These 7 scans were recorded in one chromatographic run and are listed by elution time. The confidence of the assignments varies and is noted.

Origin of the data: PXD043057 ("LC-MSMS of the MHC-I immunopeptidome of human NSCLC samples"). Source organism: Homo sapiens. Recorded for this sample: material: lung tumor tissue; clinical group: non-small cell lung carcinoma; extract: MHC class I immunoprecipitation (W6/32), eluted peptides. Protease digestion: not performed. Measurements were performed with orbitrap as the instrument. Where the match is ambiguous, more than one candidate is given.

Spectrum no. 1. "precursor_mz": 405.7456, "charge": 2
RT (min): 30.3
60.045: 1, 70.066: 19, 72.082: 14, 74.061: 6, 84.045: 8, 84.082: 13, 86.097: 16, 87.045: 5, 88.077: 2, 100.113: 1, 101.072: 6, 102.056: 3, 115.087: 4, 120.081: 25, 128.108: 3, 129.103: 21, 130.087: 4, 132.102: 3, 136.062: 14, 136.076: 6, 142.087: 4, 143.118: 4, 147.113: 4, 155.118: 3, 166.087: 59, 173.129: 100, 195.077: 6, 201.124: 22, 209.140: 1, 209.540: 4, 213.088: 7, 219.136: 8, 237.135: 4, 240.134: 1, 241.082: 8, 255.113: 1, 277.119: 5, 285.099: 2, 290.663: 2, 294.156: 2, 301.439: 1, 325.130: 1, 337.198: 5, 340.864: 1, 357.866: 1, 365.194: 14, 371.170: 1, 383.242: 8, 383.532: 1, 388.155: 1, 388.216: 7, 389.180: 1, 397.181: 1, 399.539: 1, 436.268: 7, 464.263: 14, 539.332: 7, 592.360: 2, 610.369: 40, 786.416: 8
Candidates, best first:
  TVAGVHVK | 75%
  anything else | 25%
Precursor neutral mass: 809.477 Da
Identified fragments:
ion	m/z
a2	173.129
y6	610.369
b2	201.124
y1-H2O	129.103
int(AGVH)	365.194
imm. V	72.082
imm. K-NH3	84.082
y3	383.242
y5	539.332
a1	74.061
y1	147.113
y1-NH3	130.087
int(GVH)	294.156

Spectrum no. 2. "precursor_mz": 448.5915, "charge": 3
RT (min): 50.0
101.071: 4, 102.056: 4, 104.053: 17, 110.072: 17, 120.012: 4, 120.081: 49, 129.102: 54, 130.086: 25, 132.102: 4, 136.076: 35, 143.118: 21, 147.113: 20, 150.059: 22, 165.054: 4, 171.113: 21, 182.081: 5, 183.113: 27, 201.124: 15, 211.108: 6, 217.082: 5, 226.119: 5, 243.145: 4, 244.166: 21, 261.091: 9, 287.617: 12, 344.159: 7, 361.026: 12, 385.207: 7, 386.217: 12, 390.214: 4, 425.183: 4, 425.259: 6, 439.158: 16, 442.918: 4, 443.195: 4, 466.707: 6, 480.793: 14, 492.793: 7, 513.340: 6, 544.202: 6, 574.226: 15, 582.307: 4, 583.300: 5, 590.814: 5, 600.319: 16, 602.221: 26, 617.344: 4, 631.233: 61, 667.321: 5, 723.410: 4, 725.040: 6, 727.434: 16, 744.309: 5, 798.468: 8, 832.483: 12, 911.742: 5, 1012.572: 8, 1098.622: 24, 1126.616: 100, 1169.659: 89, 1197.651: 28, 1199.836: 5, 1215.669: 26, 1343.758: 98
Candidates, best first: no confident match
Precursor neutral mass: 1342.753 Da

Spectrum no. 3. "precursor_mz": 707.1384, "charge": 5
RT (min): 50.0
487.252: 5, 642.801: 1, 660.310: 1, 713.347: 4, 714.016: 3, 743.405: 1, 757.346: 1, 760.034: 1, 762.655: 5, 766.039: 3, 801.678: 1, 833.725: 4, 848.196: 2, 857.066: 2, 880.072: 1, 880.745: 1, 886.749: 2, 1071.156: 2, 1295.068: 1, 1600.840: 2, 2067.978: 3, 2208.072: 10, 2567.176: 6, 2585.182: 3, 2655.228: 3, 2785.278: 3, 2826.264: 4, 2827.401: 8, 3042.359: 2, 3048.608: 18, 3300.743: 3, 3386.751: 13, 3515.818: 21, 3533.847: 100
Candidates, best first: unknown
Precursor neutral mass: 3530.656 Da

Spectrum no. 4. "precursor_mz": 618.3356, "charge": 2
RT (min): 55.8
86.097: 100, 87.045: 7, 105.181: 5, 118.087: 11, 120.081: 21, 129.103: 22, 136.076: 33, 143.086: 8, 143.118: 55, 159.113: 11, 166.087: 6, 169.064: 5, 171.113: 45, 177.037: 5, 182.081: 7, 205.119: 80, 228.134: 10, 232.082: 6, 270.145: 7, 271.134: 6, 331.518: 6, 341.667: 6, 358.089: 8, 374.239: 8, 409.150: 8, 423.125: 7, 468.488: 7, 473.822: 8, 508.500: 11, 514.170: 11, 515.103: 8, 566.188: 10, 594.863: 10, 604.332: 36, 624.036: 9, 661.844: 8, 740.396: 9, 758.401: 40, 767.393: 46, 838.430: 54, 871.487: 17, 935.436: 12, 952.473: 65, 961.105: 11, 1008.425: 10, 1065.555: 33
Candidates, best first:
  AVINAYTEINK | 99%
Monoisotopic mass: 1234.6558 Da
Precursor mass error: +0.7 ppm
Matched intensity: 56%
Species: Homo sapiens
Precursor neutral mass: 1234.657 Da
Identified fragments:
ion	m/z
imm. L/I	86.097
y8	952.473
a2	143.118
y7	838.430
y6	767.393
b2	171.113
y5	604.332
y9	1065.555
imm. Y	136.076
y1-H2O	129.103
int(IN)	228.134
y3	374.239

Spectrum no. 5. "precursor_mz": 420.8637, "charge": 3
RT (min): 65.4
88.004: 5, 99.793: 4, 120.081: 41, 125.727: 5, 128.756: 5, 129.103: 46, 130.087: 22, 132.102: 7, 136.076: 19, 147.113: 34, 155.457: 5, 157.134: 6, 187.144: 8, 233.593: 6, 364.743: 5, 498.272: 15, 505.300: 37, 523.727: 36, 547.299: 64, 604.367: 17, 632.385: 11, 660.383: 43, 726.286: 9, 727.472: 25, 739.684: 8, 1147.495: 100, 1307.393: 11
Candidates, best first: unknown
Precursor neutral mass: 1259.569 Da

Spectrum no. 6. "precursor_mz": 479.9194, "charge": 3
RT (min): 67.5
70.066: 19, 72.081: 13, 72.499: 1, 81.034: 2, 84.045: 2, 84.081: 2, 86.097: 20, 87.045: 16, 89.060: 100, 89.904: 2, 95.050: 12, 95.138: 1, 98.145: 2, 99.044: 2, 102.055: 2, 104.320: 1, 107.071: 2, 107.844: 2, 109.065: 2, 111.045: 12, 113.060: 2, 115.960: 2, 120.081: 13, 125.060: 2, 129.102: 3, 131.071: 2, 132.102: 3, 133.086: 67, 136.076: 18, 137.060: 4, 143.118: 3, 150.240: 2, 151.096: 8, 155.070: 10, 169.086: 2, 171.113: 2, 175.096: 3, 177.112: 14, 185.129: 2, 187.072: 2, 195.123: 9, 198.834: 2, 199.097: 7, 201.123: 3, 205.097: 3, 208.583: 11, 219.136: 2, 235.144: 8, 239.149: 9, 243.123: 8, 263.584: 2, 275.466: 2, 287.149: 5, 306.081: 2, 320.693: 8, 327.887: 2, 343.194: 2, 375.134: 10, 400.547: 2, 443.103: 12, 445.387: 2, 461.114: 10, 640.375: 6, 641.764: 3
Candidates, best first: no peptide assigned
Precursor neutral mass: 1436.736 Da

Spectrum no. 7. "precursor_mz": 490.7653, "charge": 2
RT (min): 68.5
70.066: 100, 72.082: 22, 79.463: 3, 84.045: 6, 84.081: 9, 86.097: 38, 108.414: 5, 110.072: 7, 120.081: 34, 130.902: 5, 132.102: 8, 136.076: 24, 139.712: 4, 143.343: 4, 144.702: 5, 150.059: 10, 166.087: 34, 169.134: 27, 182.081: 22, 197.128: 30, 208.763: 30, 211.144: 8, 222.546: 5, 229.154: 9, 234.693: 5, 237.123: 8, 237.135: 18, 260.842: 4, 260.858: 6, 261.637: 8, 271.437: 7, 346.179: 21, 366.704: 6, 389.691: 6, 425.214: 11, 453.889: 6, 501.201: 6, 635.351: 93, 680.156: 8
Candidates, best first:
  HVSTPLPVM | 90%
Monoisotopic mass: 979.5161 Da
Precursor mass error: -0.0 ppm
Matched intensity: 60%
Species: Homo sapiens
Precursor neutral mass: 979.516 Da
Identified fragments:
ion	m/z
imm. P	70.066
b6	635.351
imm. L/I	86.097
int(PV)	197.128
int(PV-CO)	169.134
imm. V	72.082
y3	346.179
b2	237.135
b4	425.214
y1	150.059
b5++	261.637
int(PL)	211.144
imm. H	110.072
b7++	366.704